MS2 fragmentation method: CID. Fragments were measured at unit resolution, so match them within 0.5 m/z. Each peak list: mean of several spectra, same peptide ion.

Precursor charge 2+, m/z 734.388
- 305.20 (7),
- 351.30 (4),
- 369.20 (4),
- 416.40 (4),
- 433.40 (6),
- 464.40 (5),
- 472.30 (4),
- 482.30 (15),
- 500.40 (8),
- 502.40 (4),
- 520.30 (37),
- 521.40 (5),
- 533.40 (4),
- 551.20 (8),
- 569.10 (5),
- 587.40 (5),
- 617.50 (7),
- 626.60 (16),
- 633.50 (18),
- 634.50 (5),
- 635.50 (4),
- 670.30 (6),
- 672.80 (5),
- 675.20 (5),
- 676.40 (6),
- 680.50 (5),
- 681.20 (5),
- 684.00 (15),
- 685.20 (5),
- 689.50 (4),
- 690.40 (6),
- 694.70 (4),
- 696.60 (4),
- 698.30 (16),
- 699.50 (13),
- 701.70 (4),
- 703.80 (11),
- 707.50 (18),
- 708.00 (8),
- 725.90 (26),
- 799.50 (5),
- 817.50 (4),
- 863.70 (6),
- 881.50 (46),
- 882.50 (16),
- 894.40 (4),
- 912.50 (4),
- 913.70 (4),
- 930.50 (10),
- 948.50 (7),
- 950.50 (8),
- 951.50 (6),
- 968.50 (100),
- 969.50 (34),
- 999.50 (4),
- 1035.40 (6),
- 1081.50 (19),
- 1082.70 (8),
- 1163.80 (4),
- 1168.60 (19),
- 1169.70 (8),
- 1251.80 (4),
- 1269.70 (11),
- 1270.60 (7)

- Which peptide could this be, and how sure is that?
  * TPTSLSFTISQGTK: 0.99

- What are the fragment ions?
  m/z 968.50: y9
m/z 881.50: y8
m/z 520.30: y5
m/z 969.50: y9 M+1
m/z 1168.60: y11
m/z 1081.50: y10
m/z 633.50: y6
m/z 882.50: y8 M+1
m/z 626.60: y12-H2O^2
m/z 684.00: y13^2
m/z 482.30: b5-H2O
m/z 1269.70: y12
m/z 930.50: b9-H2O
m/z 1169.70: y11 M+1
m/z 500.40: b5
m/z 1082.70: y10 M+1
m/z 950.50: y9-H2O
m/z 305.20: y3
m/z 948.50: b9
m/z 1270.60: y12 M+1
m/z 433.40: y4
m/z 634.50: y6 M+1
m/z 521.40: y5 M+1
m/z 587.40: b6
m/z 817.50: b8-H2O
m/z 369.20: b4-H2O
m/z 472.30: a5